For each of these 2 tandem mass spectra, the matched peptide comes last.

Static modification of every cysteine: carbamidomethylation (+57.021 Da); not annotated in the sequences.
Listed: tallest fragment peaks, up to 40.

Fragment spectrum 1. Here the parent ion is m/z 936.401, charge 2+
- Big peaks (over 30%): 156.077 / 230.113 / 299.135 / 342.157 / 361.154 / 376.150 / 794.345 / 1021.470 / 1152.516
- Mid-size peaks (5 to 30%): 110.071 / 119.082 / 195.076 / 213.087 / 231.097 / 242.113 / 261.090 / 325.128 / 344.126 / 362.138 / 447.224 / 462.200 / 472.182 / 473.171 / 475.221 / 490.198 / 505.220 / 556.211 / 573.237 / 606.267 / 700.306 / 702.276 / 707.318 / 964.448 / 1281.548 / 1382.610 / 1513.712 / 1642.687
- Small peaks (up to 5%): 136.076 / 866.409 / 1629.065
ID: TQMETEMGGISTTYWH, probability 99%
Peaks accounted for: immonium H (110.071), immonium Y (136.076), y1 (156.077), b2-NH3 (213.087), b2 (230.113), int ET (231.097), int ME (261.090), y2 (342.157), b3-NH3 (344.126), b3 (361.154), int MET (362.138), a4 (462.200), b4-H2O (472.182), b4-NH3 (473.171), b4 (490.198), y3 (505.220), b5-H2O (573.237), y4 (606.267), b6-H2O (702.276), y5 (707.318), y6 (794.345), y8 (964.448), y9 (1021.470), y10 (1152.516), y11 (1281.548), y12 (1382.610), y14 (1642.687)

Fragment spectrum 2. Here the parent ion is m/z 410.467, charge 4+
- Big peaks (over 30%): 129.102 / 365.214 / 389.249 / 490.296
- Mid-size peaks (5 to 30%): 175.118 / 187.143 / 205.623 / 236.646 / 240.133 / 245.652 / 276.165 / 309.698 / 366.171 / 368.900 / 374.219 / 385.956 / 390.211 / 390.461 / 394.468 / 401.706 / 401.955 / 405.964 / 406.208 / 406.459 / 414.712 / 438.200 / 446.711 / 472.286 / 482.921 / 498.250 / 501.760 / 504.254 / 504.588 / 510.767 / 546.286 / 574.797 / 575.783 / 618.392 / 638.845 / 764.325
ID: KSM(ox)KGAGTDEKTLTR, probability 99%
Peaks accounted for: y1 (175.118), y4-H2O 2+ (236.646), y4 2+ (245.652), y2 (276.165), y5 2+ (309.698), y6-H2O 2+ (365.214), y6 2+ (374.219), y3 (389.249), p-CH4SO 4+ (394.468), p-H2O 4+ (405.964), p-NH3 4+ (406.208), p-NH3 4+ isotope (406.459), b9-NH3 2+ (438.200), b9 2+ (446.711), y4-H2O (472.286), y4 (490.296), y9-H2O 2+ (501.760), y14 3+ (504.254), y14 3+ isotope (504.588), y9 2+ (510.767), y10 2+ (546.286), y11 2+ (574.797), y5 (618.392), y12 2+ (638.845)

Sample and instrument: The sample originates from Homo sapiens. Fragmentation | HCD.